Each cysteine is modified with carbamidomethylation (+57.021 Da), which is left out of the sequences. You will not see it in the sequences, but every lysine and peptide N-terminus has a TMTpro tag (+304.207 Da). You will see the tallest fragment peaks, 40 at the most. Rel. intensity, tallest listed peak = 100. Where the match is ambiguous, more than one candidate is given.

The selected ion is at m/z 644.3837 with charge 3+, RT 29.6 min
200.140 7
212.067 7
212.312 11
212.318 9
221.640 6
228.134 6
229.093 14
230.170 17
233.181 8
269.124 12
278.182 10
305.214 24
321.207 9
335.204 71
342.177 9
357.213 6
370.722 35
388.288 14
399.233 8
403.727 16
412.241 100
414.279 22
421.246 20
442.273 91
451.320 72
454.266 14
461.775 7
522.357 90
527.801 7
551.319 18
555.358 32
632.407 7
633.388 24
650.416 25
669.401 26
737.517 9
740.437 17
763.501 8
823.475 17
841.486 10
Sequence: HLNATVNNLQAK
Probability: 0.99
Elemental formula: C72[13C]14H145N21[15N]4O24 | Theoretical neutral mass: 1930.1245 Da | Share of listed intensity explained: 83% | Bonds covered: 10 of 11 | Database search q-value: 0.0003
Matched peaks: [(451.320, "y1+"), (522.357, "y2+"), (650.416, "y3+"), (763.501, "y4+"), (442.273, "b1+"), (221.640, "b1++"), (555.358, "b2+"), (278.182, "b2++"), (669.401, "b3+"), (335.204, "b3++"), (740.437, "b4+"), (370.722, "b4++"), (841.486, "b5+"), (421.246, "b5++"), (527.801, "b7++"), (632.407, "y3-H2O+"), (633.388, "y3-NH3+"), (823.475, "b5-H2O+"), (412.241, "b5-H2O++"), (461.775, "b6-H2O++"), (414.279, "a1+"), (200.140, "internal LN-CO"), (228.134, "internal LN"), (229.093, "internal NN"), (342.177, "internal NNL"), (305.214, "tag ion")]

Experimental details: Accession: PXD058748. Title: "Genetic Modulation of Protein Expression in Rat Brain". Origin (species): Rattus norvegicus. Recorded for this sample: material: whole brain. The sample was digested using trypsin. Instrument: Orbitrap Fusion; fragmentation: HCD.